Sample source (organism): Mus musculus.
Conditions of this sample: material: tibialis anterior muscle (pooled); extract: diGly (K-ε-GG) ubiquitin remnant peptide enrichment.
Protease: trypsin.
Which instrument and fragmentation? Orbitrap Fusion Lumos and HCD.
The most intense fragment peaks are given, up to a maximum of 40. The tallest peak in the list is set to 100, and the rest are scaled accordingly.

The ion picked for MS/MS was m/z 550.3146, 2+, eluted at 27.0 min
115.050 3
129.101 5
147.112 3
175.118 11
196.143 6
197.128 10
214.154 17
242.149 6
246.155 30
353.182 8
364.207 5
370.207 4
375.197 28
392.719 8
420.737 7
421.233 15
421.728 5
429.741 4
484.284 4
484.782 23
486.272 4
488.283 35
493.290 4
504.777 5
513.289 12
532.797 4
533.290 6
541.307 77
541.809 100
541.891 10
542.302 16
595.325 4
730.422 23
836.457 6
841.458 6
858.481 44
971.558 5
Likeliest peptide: QIQK(+114.04)LEAR (0.50); or QLQK(+114.04)LEAR (0.50)
The sequence fits with Ile and with Leu.
Fragment annotation under the best match: y1 = 175.118; a2 = 214.154; b2 = 242.149; y2 = 246.155; b3-NH3 = 353.182; b3 = 370.207; y3 = 375.197; y6-H2O 2+ = 420.737; y6-NH3 2+ = 421.233; y6 2+ = 429.741; int IQK(+114.04) = 484.284; y4 = 488.283; precursor-H2O 2+ = 541.307; precursor-H2O 2+ iso1 = 541.809; y5 = 730.422; b6-H2O = 836.457; y6-NH3 = 841.458; y6 = 858.481; y7 = 971.558